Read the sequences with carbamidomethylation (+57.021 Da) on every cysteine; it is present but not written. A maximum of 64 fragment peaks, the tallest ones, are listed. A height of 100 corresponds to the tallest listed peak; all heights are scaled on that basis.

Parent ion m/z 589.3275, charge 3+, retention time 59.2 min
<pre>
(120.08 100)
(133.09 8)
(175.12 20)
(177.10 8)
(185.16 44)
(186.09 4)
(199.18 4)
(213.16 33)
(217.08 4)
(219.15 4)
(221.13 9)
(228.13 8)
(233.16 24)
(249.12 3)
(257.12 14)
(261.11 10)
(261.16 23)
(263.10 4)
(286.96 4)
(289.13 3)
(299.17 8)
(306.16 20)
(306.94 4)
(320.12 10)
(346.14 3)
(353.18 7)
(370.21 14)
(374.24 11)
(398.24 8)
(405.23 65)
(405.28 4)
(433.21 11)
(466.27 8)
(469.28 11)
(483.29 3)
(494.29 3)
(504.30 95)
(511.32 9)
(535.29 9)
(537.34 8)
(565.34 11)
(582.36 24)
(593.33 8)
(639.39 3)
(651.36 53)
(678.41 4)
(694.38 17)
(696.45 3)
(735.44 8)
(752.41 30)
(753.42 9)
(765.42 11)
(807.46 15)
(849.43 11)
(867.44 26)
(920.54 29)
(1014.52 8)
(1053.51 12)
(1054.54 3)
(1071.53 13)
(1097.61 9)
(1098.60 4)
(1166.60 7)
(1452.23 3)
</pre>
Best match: LVINAALGFDTFVVMR
Confidence in the match: 0.99
Modified residues: none; Chemical formula: C82H132N20O21S; Theoretical neutral mass: 1764.9597 Da; Error: +0.6 ppm; Matched intensity: 72%; Protein match: Ubiquitin-like modifier-activating enzyme ATG7 (ATG7, O95352); Location: 494-509; Neutral mass: 1764.961 Da
Identified fragments:
<pre>
(120.08 100) imm(F)
(133.09 8) unknown
(175.12 20) y1+
(177.10 8) unknown
(185.16 44) a2+
(186.09 4) int NA
(199.18 4) unknown
(213.16 33) b2+
(217.08 4) int DT
(219.15 4) unknown
(221.13 9) int TF-CO
(228.13 8) int IN
(233.16 24) unknown
(249.12 3) int TF
(257.12 14) int NAA
(261.11 10) unknown
(261.16 23) unknown
(263.10 4) int FD
(286.96 4) unknown
(289.13 3) y2-NH3+
(299.17 8) int INA
(306.16 20) y2+
(306.94 4) unknown
(320.12 10) int GFD
(346.14 3) unknown
(353.18 7) unknown
(370.21 14) int INAA
(374.24 11) unknown
(398.24 8) int VINA
(405.23 65) y3+
(405.28 4) unknown
(433.21 11) int LGFD
(466.27 8) unknown
(469.28 11) unknown
(483.29 3) unknown
(494.29 3) b5-NH3+
(504.30 95) y4+
(511.32 9) b5+
(535.29 9) unknown
(537.34 8) unknown
(565.34 11) b6-NH3+
(582.36 24) b6+
(593.33 8) unknown
(639.39 3) unknown
(651.36 53) y5+
(678.41 4) b7-NH3+
(694.38 17) unknown
(696.45 3) unknown
(735.44 8) b8-NH3+
(752.41 30) y6+
(753.42 9) unknown
(765.42 11) unknown
(807.46 15) unknown
(849.43 11) y7-H2O+
(867.44 26) y7+
(920.54 29) unknown
(1014.52 8) unknown
(1053.51 12) y9-H2O+
(1054.54 3) unknown
(1071.53 13) y9+
(1097.61 9) b11-H2O+
(1098.60 4) unknown
(1166.60 7) y10-H2O+
(1452.23 3) unknown
</pre>

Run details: The sample was taken from Homo sapiens. enzyme=trypsin. Fragmentation: HCD.